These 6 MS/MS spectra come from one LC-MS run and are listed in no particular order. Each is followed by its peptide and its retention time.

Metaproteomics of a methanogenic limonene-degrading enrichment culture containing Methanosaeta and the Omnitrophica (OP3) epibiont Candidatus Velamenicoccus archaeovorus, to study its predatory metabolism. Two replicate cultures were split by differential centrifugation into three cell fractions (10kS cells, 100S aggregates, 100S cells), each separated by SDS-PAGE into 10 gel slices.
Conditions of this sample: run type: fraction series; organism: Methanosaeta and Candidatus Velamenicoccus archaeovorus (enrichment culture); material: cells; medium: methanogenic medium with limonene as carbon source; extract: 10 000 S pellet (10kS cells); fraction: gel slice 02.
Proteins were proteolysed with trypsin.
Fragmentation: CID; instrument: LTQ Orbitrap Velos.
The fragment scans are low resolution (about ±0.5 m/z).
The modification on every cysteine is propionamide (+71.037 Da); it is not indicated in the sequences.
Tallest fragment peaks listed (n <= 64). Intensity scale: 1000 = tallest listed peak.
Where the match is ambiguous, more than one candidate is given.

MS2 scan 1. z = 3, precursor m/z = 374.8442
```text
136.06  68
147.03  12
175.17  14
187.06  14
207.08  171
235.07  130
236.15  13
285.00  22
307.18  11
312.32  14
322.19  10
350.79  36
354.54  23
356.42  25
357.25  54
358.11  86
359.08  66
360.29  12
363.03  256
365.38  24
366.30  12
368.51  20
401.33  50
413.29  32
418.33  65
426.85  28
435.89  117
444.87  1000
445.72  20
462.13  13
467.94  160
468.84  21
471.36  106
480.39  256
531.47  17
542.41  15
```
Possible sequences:
  YASTSAETHR (confidence 0.99)
Peaks accounted for: 413.29 [y3], 350.79 [y6^2], 401.33 [y7^2], 444.87 [y8^2], 480.39 [y9^2], 235.07 [b2], 435.89 [y8-H2O^2], 471.36 [y9-H2O^2], 207.08 [a2 or y3^2]
RT: 8.0 min

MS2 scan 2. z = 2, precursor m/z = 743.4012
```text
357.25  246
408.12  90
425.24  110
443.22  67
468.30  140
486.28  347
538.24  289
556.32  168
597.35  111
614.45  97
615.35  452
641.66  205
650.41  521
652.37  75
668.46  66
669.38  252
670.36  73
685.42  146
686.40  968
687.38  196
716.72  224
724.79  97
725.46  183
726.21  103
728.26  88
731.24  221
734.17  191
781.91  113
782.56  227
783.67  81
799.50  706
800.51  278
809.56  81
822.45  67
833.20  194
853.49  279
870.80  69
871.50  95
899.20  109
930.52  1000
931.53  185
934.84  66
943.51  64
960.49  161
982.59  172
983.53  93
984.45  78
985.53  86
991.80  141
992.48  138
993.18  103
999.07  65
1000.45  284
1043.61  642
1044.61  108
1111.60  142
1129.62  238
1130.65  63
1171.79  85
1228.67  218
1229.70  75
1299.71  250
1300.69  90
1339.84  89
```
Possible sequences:
  SVAGQLMIAEEPLK (confidence 0.99)
Peaks accounted for: 357.25 [y3], 486.28 [y4], 615.35 [y5], 686.40 [y6], 799.50 [y7], 930.52 [y8], 1043.61 [y9], 1171.79 [y10], 1228.67 [y11], 1299.71 [y12], 650.41 [y12^2], 443.22 [b5], 556.32 [b6], 871.50 [b9], 1000.45 [b10], 1129.62 [b11], 1339.84 [b13], 468.30 [y4-H2O], 597.35 [y5-H2O], 668.46 [y6-H2O], 425.24 [b5-H2O], 538.24 [b6-H2O], 853.49 [b9-H2O], 982.59 [b10-H2O], 1111.60 [b11-H2O], 669.38 [b7-H2O or y6-NH3], 931.53 [y8 isotope], 1044.61 [y9 isotope], 1130.65 [b11 isotope], 1229.70 [y11 isotope], 1300.69 [y12 isotope]
RT: 51.6 min

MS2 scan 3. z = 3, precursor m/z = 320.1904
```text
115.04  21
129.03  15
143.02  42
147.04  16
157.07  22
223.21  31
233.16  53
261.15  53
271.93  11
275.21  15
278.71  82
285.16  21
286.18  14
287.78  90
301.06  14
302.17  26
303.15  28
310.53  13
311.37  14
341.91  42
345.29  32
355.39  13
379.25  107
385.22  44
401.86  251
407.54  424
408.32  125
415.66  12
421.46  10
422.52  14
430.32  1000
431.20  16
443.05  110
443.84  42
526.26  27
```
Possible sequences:
  VGLDEGLKK (confidence 0.99)
Peaks accounted for: 223.21 [y4^2], 287.78 [y5^2], 345.29 [y6^2], 401.86 [y7^2], 430.32 [y8^2], 157.07 [b2], 385.22 [b4], 278.71 [y5-H2O^2]
RT: 21.8 min

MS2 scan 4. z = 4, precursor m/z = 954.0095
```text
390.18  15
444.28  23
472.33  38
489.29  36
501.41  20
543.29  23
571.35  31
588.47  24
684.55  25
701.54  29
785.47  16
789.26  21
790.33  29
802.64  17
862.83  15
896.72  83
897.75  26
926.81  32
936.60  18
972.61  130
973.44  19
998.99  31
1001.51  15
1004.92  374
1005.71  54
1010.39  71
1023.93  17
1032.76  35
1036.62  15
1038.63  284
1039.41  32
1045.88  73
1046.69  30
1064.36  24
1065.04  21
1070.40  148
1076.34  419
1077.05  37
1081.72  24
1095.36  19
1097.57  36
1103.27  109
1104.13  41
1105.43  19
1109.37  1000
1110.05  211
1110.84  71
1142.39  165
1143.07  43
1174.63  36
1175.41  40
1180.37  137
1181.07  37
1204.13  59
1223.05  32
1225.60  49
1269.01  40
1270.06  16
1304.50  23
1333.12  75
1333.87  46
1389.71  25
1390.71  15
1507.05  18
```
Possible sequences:
  FGANVVLTPHLGASTEEAQVNVAIEIAHQISDALLGK (confidence 0.99)
Peaks accounted for: 501.41 [y5], 1081.72 [y10], 896.72 [y17^2], 1010.39 [y19^2], 1045.88 [y20^2], 1110.05 [y21^2], 1174.63 [y22^2], 1269.01 [y24^2], 1304.50 [y25^2], 972.61 [y28^3], 1004.92 [y29^3], 1038.63 [y30^3], 1076.34 [y31^3], 1142.39 [y33^3], 1180.37 [y34^3], 390.18 [b4], 489.29 [b5], 588.47 [b6], 701.54 [b7], 571.35 [b6-NH3], 1070.40 [y31-NH3^3 or y31-H2O^3], 1103.27 [y32-H2O^3 or y32-NH3^3]
RT: 76.1 min

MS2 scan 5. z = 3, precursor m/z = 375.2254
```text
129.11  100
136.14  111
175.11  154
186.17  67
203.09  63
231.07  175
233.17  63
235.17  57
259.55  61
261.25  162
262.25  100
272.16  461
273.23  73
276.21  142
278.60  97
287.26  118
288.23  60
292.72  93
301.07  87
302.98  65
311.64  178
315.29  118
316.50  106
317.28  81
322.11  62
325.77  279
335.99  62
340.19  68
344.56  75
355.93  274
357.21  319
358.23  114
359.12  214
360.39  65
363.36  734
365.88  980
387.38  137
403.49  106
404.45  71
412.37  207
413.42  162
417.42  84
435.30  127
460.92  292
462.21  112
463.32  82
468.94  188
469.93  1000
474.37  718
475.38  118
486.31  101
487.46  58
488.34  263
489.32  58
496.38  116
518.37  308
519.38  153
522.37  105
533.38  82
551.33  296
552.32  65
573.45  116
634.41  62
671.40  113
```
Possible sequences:
  GKLDHVSVIR (confidence 0.99)
Peaks accounted for: 175.11 [y1], 387.38 [y3], 474.37 [y4], 573.45 [y5], 287.26 [y5^2], 355.93 [y6^2], 469.93 [y8^2], 186.17 [b2], 551.33 [b5], 325.77 [b6^2], 276.21 [b5^2 or y7^3], 552.32 [b5 isotope]
RT: 20.9 min

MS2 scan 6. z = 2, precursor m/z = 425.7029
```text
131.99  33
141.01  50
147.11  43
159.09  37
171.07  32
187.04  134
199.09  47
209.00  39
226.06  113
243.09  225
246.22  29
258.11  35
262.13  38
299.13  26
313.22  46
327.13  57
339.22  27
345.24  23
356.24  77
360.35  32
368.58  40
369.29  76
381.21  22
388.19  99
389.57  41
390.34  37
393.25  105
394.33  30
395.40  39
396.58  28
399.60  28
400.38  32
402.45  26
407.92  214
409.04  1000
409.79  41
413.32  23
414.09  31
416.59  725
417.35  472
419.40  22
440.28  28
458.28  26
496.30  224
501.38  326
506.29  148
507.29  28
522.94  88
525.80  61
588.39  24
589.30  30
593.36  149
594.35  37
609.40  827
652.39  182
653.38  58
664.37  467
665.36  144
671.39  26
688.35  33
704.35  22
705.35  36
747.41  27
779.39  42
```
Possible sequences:
  ADASLMDK (confidence 0.99)
Peaks accounted for: 147.11 [y1], 262.13 [y2], 393.25 [y3], 506.29 [y4], 593.36 [y5], 664.37 [y6], 779.39 [y7], 187.04 [b2], 258.11 [b3], 345.24 [b4], 458.28 [b5], 589.30 [b6], 704.35 [b7], 327.13 [b4-H2O], 440.28 [b5-H2O], 159.09 [a2], 416.59 [p-H2O^2], 394.33 [y3 isotope], 507.29 [y4 isotope], 594.35 [y5 isotope], 665.36 [y6 isotope]
RT: 19.1 min